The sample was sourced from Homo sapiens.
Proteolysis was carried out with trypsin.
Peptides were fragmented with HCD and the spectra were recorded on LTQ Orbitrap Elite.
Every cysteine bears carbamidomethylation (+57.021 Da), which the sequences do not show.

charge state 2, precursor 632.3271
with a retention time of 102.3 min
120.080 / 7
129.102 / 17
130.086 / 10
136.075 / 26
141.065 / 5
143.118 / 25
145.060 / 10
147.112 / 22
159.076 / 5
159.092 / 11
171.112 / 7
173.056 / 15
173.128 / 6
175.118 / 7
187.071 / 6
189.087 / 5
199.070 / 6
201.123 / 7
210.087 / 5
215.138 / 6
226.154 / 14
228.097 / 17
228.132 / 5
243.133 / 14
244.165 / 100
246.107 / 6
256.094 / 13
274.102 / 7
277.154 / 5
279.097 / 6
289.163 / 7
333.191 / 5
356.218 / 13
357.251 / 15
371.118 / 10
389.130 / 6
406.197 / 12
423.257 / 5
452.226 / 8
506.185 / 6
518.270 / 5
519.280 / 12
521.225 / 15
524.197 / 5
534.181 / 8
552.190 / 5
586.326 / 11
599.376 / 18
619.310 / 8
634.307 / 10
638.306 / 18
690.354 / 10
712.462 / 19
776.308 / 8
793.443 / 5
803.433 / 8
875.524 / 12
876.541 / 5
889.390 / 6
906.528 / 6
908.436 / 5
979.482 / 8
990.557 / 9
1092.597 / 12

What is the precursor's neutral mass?
It comes to 1262.640 Da, via (m/z − 1.00728) × 2.

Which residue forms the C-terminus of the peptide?
Lysine, K.

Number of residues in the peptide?
A total of 11 residues.

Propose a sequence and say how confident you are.
- DGTDYIEIIPK (99%)

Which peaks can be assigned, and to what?
y2 = 244.165 | immonium Y = 136.075 | y1 = 147.112 | y6 = 712.462 | y5 = 599.376 | y1-18 = 129.102 | internal DYIE = 521.225 | b2 = 173.056 | y3 = 357.251 | internal IE = 243.133 | y2-18 = 226.154 | b3-18 = 256.094 | internal IEI = 356.218 | internal YIEI = 519.280 | y7 = 875.524 | internal YIE = 406.197 | b4-18 = 371.118 | y1-17 = 130.086 | a2 = 145.060 | y8 = 990.557 | b7-18 = 776.308 | b5-18 = 534.181 | b3 = 274.102 | internal DY = 279.097 | b4 = 389.130 | a3 = 246.107 | internal IE-28 = 215.138 | b8-18 = 889.390 | internal YI = 277.154 | internal GT = 159.076 | a5 = 524.197 | b5 = 552.190 | internal GT-18 = 141.065

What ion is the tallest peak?
m/z 244.165 is y2: the last 2 residues (PK), charge 1+.